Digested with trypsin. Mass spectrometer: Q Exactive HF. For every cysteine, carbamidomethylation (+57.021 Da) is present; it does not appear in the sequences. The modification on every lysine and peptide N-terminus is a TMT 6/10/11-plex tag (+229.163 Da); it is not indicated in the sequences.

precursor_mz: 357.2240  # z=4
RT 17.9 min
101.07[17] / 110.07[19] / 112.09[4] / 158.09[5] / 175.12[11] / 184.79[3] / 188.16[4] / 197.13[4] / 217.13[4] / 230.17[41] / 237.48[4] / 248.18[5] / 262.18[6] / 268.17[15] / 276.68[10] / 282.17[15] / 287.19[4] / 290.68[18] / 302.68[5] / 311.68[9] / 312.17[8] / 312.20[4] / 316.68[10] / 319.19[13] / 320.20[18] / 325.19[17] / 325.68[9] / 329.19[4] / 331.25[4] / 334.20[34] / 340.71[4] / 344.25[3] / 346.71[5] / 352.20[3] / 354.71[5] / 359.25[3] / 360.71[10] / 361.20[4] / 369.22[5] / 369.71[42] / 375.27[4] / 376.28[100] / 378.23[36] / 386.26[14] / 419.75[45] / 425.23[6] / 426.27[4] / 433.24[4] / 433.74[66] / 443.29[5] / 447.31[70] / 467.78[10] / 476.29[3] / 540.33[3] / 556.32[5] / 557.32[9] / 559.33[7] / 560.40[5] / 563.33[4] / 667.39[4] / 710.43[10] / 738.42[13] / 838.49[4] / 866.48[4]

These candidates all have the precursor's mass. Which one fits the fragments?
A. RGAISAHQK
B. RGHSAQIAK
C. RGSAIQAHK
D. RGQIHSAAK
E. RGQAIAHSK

B

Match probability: 99%
Peak labels: [(376.28, "y1"), (447.31, "y2"), (433.74, "b6²⁺"), (369.71, "b5²⁺"), (230.17, "tag ion"), (334.20, "b4²⁺"), (110.07, "Imm-H"), (290.68, "b3²⁺"), (325.19, "b4-H2O²⁺"), (101.07, "Imm-Q"), (282.17, "b3-NH3²⁺"), (738.42, "b5"), (710.43, "a5"), (360.71, "b5-H2O²⁺"), (325.68, "b4-NH3²⁺"), (425.23, "b6-NH3²⁺"), (560.40, "y3"), (443.29, "b2"), (563.33, "b3-NH3"), (667.39, "b4"), (866.48, "b6"), (361.20, "b5-NH3²⁺"), (838.49, "a6"), (426.27, "b2-NH3"), (112.09, "Imm-R-NH3"), (359.25, "y1-NH3")]